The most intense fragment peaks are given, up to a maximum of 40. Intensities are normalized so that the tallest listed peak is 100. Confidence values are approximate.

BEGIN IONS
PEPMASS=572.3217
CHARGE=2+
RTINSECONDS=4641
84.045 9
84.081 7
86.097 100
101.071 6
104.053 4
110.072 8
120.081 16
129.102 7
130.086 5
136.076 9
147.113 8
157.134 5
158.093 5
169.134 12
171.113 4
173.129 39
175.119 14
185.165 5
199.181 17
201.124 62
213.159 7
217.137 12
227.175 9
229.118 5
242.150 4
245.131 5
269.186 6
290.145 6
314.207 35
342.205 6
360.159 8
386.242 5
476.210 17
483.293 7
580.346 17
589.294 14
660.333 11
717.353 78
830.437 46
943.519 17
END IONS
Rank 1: SLLLGALGEDR (99%)
Mods: none | Molecular formula: C49H86N14O17 | Calculated monoisotopic mass: 1142.6295 Da | Backbone bonds with an ion: 8 of 10 | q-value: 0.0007 | Neutral mass: 1142.629 Da | Order taken from the database: S1-L2, G8-E9
Labelled peaks: L/I immonium 86.097, y7 717.353, b2 201.124, y8 830.437, a2 173.129, b3 314.207, y9 943.519, y4 476.210, int. LL-CO 199.181, y5 589.294, y1 175.119, y6 660.333, E-H2O immonium 84.045, int. LL 227.175, y2 290.145, y1-NH3 158.093, int. LGA 242.150, int. LG 171.113

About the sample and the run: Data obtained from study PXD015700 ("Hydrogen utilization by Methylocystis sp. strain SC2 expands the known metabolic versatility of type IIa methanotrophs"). organism=Methylocystis hydrogenophila. Protein digestion was performed with trypsin. Mass spectrometer: Q Exactive.